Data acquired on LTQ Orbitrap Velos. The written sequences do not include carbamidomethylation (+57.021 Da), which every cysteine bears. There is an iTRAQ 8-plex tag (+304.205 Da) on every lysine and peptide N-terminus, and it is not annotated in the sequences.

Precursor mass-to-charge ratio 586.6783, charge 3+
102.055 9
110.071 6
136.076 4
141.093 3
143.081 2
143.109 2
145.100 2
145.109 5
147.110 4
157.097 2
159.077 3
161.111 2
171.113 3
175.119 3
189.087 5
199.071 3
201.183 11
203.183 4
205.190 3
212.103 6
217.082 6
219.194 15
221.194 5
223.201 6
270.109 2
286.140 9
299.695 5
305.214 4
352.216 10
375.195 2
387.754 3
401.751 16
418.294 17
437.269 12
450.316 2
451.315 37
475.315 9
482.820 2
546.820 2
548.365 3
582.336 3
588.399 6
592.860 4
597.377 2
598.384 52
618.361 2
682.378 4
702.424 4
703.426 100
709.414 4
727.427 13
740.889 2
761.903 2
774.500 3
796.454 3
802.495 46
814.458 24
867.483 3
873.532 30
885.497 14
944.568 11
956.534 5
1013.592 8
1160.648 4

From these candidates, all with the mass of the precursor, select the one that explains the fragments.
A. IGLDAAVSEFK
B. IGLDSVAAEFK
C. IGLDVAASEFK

(C)
In terms of matched b and y ions, the counts are 11 for A, 9 for B and 15 for C.

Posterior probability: 99%
Peak assignments: 451.315 -> y_1, 598.384 -> y_2, 299.695 -> y_2++, 727.427 -> y_3, 814.458 -> y_4, 885.497 -> y_5, 956.534 -> y_6, 418.294 -> b_1, 475.315 -> b_2, 588.399 -> b_3, 703.426 -> b_4, 802.495 -> b_5, 873.532 -> b_6, 944.568 -> b_7, 1160.648 -> b_9, 709.414 -> y_3-H2O, 796.454 -> y_4-H2O, 867.483 -> y_5-H2O, 1013.592 -> b_8-H2O, 774.500 -> a_5, 143.081 -> int AA, 159.077 -> int AS, 171.113 -> int GL, 189.087 -> int SE-CO, 199.071 -> int SE-H2O, 217.082 -> int SE, 286.140 -> int GLD, 102.055 -> immonium E, 305.214 -> intact tag